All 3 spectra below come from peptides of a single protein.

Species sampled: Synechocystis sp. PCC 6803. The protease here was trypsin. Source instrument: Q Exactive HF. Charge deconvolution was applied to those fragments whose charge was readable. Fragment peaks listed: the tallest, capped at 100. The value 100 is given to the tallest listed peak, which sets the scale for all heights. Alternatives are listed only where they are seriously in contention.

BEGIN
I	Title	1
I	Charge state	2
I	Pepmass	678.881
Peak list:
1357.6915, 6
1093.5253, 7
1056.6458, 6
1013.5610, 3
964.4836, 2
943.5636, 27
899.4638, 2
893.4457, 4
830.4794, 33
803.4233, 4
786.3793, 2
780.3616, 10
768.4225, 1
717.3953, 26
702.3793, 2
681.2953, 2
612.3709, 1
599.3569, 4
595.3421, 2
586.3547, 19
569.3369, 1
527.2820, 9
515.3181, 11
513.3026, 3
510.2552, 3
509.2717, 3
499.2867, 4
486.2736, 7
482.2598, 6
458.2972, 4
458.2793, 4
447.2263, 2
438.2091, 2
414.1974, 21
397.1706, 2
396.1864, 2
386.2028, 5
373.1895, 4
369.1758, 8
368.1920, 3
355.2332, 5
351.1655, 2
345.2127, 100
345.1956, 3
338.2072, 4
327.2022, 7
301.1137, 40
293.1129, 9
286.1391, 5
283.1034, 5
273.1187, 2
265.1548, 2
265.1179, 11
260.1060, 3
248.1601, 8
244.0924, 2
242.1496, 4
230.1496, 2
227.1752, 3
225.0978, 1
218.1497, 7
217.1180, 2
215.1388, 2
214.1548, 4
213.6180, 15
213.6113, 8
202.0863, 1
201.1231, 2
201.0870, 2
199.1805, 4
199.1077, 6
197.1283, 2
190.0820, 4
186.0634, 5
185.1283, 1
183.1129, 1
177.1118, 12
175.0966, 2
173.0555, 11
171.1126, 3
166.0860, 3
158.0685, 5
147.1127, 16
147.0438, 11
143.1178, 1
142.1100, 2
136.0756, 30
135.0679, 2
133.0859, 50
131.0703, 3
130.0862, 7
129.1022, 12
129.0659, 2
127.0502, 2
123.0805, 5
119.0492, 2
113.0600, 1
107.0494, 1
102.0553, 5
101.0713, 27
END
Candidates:
  GDQLLIMAGIPTK (99%)
Ion assignments: y1 at 147.1127 | y2 at 248.1601 | y3 at 345.2127 | y4 at 458.2972 | y5 at 515.3181 | y6 at 586.3547 | y7 at 717.3953 | y8 at 830.4794 | y9 at 943.5636 | y10 at 1056.6458 | b2 at 173.0555 | b3 at 301.1137 | b4 at 414.1974 | b5 at 527.2820 | b9 at 899.4638 | y1-H2O at 129.1022 | y1-NH3 at 130.0862 | y2-H2O at 230.1496 | y3-H2O at 327.2022 | b3-H2O at 283.1034 | b4-H2O at 396.1864 | b4-NH3 at 397.1706 | b5-H2O at 509.2717 | b5-NH3 at 510.2552 | a3 at 273.1187 | a4 at 386.2028 | a5 at 499.2867 | int. AG at 129.0659 | int. GI-CO at 143.1178 | int. GI at 171.1126 | int. PT at 199.1077 | int. LL-CO at 199.1805 | int. QL-CO at 214.1548 | int. LL at 227.1752 | int. QL at 242.1496 | int. DQ at 244.0924 | int. MAG at 260.1060 | int. QLL at 355.2332 | int. IMAG at 373.1895 | Imm-Q at 101.0713

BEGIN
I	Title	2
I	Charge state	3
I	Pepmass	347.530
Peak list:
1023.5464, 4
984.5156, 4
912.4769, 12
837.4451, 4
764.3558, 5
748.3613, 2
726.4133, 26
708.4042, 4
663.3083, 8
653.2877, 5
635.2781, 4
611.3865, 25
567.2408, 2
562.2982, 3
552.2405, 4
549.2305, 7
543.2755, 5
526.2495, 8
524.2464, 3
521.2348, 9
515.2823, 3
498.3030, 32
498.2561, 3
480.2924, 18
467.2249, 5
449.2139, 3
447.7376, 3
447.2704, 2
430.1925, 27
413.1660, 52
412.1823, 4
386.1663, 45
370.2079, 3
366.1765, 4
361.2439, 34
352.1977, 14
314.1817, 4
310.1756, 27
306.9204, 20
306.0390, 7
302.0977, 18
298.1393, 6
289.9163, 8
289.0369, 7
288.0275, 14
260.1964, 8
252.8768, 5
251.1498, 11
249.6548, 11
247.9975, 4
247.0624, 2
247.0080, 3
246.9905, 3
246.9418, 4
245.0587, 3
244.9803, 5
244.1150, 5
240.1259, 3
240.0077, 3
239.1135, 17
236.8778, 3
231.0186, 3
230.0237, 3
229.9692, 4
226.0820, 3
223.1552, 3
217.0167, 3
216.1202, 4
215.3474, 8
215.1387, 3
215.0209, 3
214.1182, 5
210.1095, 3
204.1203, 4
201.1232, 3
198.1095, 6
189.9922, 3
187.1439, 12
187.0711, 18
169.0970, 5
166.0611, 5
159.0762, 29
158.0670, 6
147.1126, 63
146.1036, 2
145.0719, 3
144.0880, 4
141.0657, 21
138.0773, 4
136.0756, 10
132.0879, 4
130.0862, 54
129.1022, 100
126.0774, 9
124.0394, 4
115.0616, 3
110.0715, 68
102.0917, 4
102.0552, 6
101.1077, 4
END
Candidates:
  KGEDIHTLK (99%)
Ion assignments: y1 at 147.1126 | y2 at 260.1964 | y3 at 361.2439 | y4 at 498.3030 | y4++ at 249.6548 | y5 at 611.3865 | y6 at 726.4133 | y8 at 912.4769 | b4 at 430.1925 | b5 at 543.2755 | b8++ at 447.7376 | y1-H2O at 129.1022 | y1-NH3 at 130.0862 | y4-H2O at 480.2924 | y6-H2O at 708.4042 | y7-H2O at 837.4451 | b2-NH3 at 169.0970 | b3-NH3 at 298.1393 | b4-H2O at 412.1823 | b4-NH3 at 413.1660 | b5-NH3 at 526.2495 | b6-NH3 at 663.3083 | b7-NH3 at 764.3558 | a1 at 101.1077 | a5 at 515.2823 | int. GE-CO at 159.0762 | int. GE at 187.0711 | int. TL-CO at 187.1439 | int. TL at 215.1387 | int. IH-CO at 223.1552 | int. HT at 239.1135 | int. IH at 251.1498 | int. GED at 302.0977 | int. IHT at 352.1977 | int. DIH at 366.1765 | int. DIHT at 467.2249 | Imm-E at 102.0552 | Imm-H at 110.0715

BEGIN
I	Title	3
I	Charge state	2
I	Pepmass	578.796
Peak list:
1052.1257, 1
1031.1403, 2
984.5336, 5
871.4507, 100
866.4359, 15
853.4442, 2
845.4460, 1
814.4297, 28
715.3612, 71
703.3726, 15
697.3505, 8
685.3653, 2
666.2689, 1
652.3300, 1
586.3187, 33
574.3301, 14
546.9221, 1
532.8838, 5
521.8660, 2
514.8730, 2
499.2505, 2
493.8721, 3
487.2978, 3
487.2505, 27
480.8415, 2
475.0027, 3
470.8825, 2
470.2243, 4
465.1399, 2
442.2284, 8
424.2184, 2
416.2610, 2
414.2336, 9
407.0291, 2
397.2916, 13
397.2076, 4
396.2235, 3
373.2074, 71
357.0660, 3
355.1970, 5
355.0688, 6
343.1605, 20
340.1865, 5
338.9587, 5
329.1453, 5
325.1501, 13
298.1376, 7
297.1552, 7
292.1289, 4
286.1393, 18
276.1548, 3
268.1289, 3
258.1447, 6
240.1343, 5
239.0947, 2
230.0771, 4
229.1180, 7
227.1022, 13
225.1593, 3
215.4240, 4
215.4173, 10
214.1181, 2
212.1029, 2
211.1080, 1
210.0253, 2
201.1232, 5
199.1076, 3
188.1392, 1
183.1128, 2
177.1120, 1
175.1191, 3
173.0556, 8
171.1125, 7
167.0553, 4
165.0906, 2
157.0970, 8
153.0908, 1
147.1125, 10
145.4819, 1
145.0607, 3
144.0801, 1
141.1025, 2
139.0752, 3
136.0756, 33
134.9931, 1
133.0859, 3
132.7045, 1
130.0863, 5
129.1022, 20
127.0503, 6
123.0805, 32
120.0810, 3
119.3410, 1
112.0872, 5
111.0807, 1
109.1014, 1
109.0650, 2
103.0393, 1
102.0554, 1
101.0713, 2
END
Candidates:
  GDLGVEVNPEK (99%)
Ion assignments: y1 at 147.1125 | y2 at 276.1548 | y3 at 373.2074 | y4 at 487.2505 | y5 at 586.3187 | y6 at 715.3612 | y7 at 814.4297 | y8 at 871.4507 | y9 at 984.5336 | b2 at 173.0556 | b3 at 286.1393 | b4 at 343.1605 | b5 at 442.2284 | y1-H2O at 129.1022 | y1-NH3 at 130.0863 | y3-H2O at 355.1970 | y4-NH3 at 470.2243 | y6-H2O at 697.3505 | y8-H2O at 853.4442 | b3-H2O at 268.1289 | b4-H2O at 325.1501 | b5-H2O at 424.2184 | b7-H2O at 652.3300 | a2 at 145.0607 | a3 at 258.1447 | a5 at 414.2336 | int. GV at 157.0970 | int. LG at 171.1125 | int. PE-CO at 199.1076 | int. DL-CO at 201.1232 | int. NP at 212.1029 | int. VN at 214.1181 | int. PE at 227.1022 | int. DL at 229.1180 | Imm-E at 102.0554

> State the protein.
Pyruvate kinase 1 (pyk1, Q55863).

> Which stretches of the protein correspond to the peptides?
KGEDIHTLK (209-217), GDLGVEVNPEK (258-268), GDQLLIMAGIPTK (457-469).

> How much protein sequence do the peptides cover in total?
33 of 483 residues (7%).